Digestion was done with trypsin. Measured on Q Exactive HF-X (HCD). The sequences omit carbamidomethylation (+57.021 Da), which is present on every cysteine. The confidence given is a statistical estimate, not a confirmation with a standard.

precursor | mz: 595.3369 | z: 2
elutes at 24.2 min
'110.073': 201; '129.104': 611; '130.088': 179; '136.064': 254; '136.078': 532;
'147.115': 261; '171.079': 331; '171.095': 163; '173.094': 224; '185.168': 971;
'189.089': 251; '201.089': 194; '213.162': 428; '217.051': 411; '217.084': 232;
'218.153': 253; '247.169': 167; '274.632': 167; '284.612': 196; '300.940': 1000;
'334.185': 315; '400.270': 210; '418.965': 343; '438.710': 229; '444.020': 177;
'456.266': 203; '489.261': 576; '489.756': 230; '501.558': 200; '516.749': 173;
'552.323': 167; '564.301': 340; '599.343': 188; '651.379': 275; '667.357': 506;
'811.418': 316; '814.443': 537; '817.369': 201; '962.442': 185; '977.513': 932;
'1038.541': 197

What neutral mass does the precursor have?
1188.659 Da [(m/z − 1.00728) × 2].

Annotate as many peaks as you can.
110.07 [immonium H] | 129.10 [y1-H2O] | 130.09 [y1-NH3] | 136.08 [immonium Y] | 147.12 [y1] | 185.17 [a2] | 213.16 [b2] | 400.27 [y3] | 489.26 [y7(2+)] | 651.38 [y5] | 814.44 [y6] | 977.51 [y7]

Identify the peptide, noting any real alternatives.
VIYYNHRPK
Posterior probability: 98%

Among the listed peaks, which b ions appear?
b2.

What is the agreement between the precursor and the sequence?
The calculated m/z equals 595.3275; accordingly, the error equals +15.8 ppm.

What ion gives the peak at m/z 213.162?
That peak, m/z 213.162, is b2: the first 2 residues (VI), charge 1+.

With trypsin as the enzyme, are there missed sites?
None.